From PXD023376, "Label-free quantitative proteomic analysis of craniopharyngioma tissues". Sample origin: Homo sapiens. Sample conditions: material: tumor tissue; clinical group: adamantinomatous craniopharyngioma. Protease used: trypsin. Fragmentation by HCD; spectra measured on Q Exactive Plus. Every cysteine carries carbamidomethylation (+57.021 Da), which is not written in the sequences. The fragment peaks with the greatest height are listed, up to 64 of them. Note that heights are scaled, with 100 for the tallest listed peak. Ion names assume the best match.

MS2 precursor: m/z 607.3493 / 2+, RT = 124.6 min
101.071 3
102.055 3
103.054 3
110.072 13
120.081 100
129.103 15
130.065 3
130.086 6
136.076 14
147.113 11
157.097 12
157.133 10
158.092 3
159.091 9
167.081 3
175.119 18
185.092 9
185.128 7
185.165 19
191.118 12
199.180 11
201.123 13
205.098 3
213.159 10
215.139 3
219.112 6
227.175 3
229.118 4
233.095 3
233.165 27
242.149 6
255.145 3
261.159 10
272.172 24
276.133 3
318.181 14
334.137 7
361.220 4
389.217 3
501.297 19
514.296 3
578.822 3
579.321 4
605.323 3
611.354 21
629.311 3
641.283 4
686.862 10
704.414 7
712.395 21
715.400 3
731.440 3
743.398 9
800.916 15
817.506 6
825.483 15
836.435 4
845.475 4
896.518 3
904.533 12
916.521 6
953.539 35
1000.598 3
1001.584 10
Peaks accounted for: 175.119 [y1 +R], 272.172 [y2 +P], 514.296 [y4 +LE], 611.354 [y5 +P], 712.395 [y6 +T], 825.483 [y7 +L], 896.518 [y8 +A], 953.539 [y9 +G], 261.159 [b2 +LF], 318.181 [b3 +G], 389.217 [b4 +A], 158.092 [y1-17], 255.145 [y2-17], 233.165 [a2], 361.220 [a4], 157.133 [internal AL-28], 185.128 [internal AL], 205.098 [internal FG], 215.139 [internal LT], 242.149 [internal GAL], 276.133 [internal FGA], 102.055 [Imm-E], 120.081 [Imm-F]
Possible sequences:
#1 LFGALTPLEPR | confident
Modifications: none; Calculated mass: 1212.6867 Da; Error: -2.1 ppm; Bond coverage: 8 of 10; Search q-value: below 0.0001; From protein: AP-3 complex subunit delta-1 (AP3D1, O14617); Measured neutral mass: 1212.684 Da